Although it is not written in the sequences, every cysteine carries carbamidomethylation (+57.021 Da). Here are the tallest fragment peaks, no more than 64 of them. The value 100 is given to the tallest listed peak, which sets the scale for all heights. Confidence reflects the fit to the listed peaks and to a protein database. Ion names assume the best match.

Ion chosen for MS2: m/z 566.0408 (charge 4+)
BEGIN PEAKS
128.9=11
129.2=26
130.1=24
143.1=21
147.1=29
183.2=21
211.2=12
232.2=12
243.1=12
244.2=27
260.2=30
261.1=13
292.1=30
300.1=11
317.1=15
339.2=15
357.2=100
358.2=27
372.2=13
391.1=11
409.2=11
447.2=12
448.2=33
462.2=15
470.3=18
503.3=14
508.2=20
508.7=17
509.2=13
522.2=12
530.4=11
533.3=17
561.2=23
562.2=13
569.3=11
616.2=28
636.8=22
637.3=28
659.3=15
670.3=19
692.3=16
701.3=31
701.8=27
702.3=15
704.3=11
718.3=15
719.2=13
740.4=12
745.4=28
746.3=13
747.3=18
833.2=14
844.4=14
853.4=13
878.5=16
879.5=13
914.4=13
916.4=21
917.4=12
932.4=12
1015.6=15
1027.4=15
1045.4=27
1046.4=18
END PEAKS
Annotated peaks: y1 147.1, y2 260.2, b2 292.1, y3-H2O 339.2, y3 357.2, y3 M+1 358.2, b3 391.1, b4 448.2, y4 470.3, y9++ 508.2, a5 533.3, b5 561.2, y5 569.3, y12++ 637.3, b13++ 692.3, y13++ 701.3, b7 747.3, y8 878.5, y9 1015.6
Shortlist: {"MCVGIEGLEGSIHGHDVIPLK": 0.99}
Formula: C98H161N27O30S2
Calculated mass: 2260.1344 Da
Error: -0.1 ppm
Matched intensity: 40%
Bonds covered: 14 of 20
From protein: Transketolase-like (Tery_0721, Q118C1)
Species: Trichodesmium erythraeum
Precursor neutral mass: 2260.134 Da
Order not fixed by the main ion series: M1-C2, E6-G7, G10-I12, G14-D16

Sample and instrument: Organism: Trichodesmium erythraeum IMS101. Recorded for this sample: strain: IMS101. Proteins were cut into peptides with trypsin. MS/MS acquired on Orbitrap Fusion. Fragment m/z values are accurate only to about 0.5.